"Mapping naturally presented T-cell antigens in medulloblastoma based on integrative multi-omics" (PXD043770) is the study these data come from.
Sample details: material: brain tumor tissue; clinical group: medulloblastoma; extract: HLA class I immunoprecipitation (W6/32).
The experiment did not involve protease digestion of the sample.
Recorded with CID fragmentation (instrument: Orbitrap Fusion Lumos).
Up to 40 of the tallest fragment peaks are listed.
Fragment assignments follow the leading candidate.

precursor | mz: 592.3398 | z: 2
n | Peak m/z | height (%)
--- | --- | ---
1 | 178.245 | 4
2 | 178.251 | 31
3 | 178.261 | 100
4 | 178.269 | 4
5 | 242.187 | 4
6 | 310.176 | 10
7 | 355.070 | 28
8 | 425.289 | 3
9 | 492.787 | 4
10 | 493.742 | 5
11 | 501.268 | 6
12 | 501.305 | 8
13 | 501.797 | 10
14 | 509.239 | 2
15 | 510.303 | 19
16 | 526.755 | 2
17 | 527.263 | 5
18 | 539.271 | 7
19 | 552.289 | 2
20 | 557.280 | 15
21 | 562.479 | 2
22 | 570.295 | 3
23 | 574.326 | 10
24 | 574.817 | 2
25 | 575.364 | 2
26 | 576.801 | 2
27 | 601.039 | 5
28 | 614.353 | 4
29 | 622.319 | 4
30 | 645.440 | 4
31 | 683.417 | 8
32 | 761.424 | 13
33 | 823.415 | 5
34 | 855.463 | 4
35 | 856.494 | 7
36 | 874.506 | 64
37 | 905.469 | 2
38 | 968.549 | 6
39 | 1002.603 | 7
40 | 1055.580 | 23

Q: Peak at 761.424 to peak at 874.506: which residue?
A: Measured gap 113.082 versus residue mass 113.084: a match to leucine or isoleucine (L/I).

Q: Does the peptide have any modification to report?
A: No reportable modification.

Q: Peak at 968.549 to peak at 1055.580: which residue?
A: The observed gap, 87.031, agrees with the residue mass of serine (S), 87.032.

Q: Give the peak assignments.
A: 310.18 -> y2 +KY | 683.42 -> y5 +IFL | 855.46 -> y7 +GD | 968.55 -> y8 +I | 1055.58 -> y9 +S | 501.27 -> b5 | 614.35 -> b6 +I | 761.42 -> b7 +F | 874.51 -> b8 +L | 1002.60 -> b9 +K | 856.49 -> b8-H2O

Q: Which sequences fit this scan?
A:
  KSIGDIFLKY, 99%

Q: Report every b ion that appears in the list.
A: b5, b6, b7, b8 and b9.

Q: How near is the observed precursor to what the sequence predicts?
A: Computed m/z 592.3397, giving +0.2 ppm error.